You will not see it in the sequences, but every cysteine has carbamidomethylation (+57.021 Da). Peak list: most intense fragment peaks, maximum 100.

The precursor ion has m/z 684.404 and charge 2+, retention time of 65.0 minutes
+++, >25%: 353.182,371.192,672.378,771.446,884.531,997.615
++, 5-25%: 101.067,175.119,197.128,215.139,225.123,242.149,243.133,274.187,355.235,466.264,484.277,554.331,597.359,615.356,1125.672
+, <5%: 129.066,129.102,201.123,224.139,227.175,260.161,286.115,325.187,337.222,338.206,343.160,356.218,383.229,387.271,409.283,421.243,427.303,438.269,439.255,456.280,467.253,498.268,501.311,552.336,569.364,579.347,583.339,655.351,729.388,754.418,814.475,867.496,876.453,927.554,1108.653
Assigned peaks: y1 +R = 175.119; y2 +V = 274.187; y3 +I = 387.271; y4 +N = 501.311; y5 +N = 615.356; y6 +G = 672.378; y7 +V = 771.446; y8 +L = 884.531; y9 +L = 997.615; y10 +Q = 1125.672; b2 +EL = 243.133; b3 +Q = 371.192; b4 +L = 484.277; b5 +L = 597.359; b8 +VGN = 867.496; y6-NH3 = 655.351; y7-NH3 = 754.418; y10-NH3 = 1108.653; b2-H2O = 225.123; b3-H2O = 353.182; b4-H2O = 466.264; b4-NH3 = 467.253; b5-H2O = 579.347; a2 = 215.139; a4 = 456.280; a5 = 569.364; internal-LL = 227.175; internal-LQ = 242.149; internal-GNN = 286.115; internal-LQL = 355.235
Call: ELQLLVGNNIVR, confident
Modified residues: none
Elemental formula: C60H106N18O18
Calculated monoisotopic mass: 1366.7932 Da
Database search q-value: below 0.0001
From protein: Vacuolar protein sorting-associated protein 35 (SMACR_01064, A0A8S8ZM29)
Measured neutral mass: 1366.793 Da
Order not shown by the fragments: E1-L2

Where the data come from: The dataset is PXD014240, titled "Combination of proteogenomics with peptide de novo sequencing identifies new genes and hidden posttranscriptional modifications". The sample was sourced from Sordaria macrospora. Experimental condition: strain: R19027 (wild type); genotype: wild type; genome: PRJNA391581; material: mycelium; time: 7 days; medium: BMM liquid medium; method: trypsin digestion, pH 8. Digestion enzyme: trypsin.